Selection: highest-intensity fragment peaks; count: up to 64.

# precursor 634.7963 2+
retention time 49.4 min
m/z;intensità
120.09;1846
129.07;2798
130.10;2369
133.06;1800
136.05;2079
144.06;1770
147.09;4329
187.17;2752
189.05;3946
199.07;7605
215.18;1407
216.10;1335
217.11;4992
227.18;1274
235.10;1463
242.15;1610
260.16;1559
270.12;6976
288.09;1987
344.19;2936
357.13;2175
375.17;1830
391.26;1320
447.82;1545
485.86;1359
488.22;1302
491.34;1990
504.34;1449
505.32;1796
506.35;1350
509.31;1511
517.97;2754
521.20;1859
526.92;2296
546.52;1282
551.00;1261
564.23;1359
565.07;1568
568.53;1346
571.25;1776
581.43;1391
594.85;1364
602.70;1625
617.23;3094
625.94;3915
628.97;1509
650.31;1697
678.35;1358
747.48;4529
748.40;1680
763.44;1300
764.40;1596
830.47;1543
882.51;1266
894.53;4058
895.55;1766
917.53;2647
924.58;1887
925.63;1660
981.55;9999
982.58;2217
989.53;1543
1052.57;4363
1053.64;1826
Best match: DTASMLENM(ox)LK 0.70 or DTASM(ox)LENMLK 0.25
Source protein: Peptidase M16 domain protein (Ccel_2447, B8I611)
Taxon: Ruminiclostridium cellulolyticum
Explained peaks (top candidate):
| m/z | ion |
|---|---|
| 129.07 | y1-H2O+ |
| 147.09 | y1+ |
| 189.05 | a2+ |
| 199.07 | b2-H2O+ |
| 217.11 | b2+ |
| 242.15 | y2-H2O+ |
| 260.16 | y2+ or a3+ |
| 270.12 | b3-H2O+ |
| 288.09 | b3+ |
| 357.13 | b4-H2O+ |
| 375.17 | b4+ |
| 447.82 | y7++ |
| 488.22 | b5-H2O+ |
| 491.34 | y8++ |
| 504.34 | y4-NH3+ |
| 521.20 | y4+ |
| 526.92 | y9++ |
| 625.94 | precursor-H2O++ |
| 650.31 | y5+ |
| 763.44 | y6+ |
| 894.53 | y7+ |
| 895.55 | y7+ iso1 |
| 981.55 | y8+ |
| 982.58 | y8+ iso1 |
| 1052.57 | y9+ |
| 1053.64 | y9+ iso1 |

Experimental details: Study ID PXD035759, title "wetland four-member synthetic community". Recorded for this sample: organism: Ruminiclostridium cellulolyticum + Desulfovibrio vulgaris + Methanospirillum hungatei + Methanosaeta concilii; strain: H10 + Hildenborough + JF-1 + GP6; material: cells (quad-culture cell pellet); medium: modified VM medium with 10 g/L cellulose. Proteins were proteolysed with trypsin. The peptide ions were fragmented by HCD; the mass spectrometer was LTQ Orbitrap Elite. Low-resolution MS/MS; allow 0.5 m/z on fragment masses.